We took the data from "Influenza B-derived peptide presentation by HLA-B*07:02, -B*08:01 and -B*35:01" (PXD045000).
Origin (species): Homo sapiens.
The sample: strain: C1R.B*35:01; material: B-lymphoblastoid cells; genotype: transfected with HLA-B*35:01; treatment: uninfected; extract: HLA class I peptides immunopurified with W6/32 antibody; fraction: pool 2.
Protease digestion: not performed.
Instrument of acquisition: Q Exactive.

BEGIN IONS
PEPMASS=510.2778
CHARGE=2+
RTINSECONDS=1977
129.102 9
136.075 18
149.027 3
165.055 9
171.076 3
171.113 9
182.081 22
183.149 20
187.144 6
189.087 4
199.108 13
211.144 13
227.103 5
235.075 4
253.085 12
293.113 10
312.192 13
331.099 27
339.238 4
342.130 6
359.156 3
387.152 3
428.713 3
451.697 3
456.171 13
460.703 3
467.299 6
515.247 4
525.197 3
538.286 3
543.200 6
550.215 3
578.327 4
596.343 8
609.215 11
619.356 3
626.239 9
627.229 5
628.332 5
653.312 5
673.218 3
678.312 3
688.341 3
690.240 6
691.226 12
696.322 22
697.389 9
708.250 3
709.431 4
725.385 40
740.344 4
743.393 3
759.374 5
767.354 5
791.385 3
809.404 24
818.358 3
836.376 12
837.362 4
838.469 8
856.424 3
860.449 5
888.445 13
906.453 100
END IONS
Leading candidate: LPLKQEEY
ID confidence: 99%
Monoisotopic mass: 1018.5335 Da | Precursor error: +7.4 ppm | Intensity explained: 54% | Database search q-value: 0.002 | Measured neutral mass: 1018.541 Da | Order not shown by the fragments: K4-E6
Identified fragments: y7 = 906.453, PLKQEE internal = 725.385, y6 = 809.404, y5 = 696.322, y1 = 182.081, a2 = 183.149, imm Y = 136.075, b2 = 211.144, y7-H2O = 888.445, y2-H2O = 293.113, PLKQE internal = 596.343, b7 = 838.469, PLKQ internal = 467.299, b6 = 709.431, PLK internal = 339.238, KQEE internal = 515.247, y6-H2O = 791.385, y4-H2O = 550.215, QEE internal = 387.152, y5-H2O = 678.312
Further peaks fit a co-eluting peptide: TPLPEDNSM(ox), 2+, precursor 510.22. Ions: b2 = 199.108, y2 = 253.085, b3 = 312.192, b5 = 538.286, b6 = 653.312, y6 = 708.250, b7 = 767.354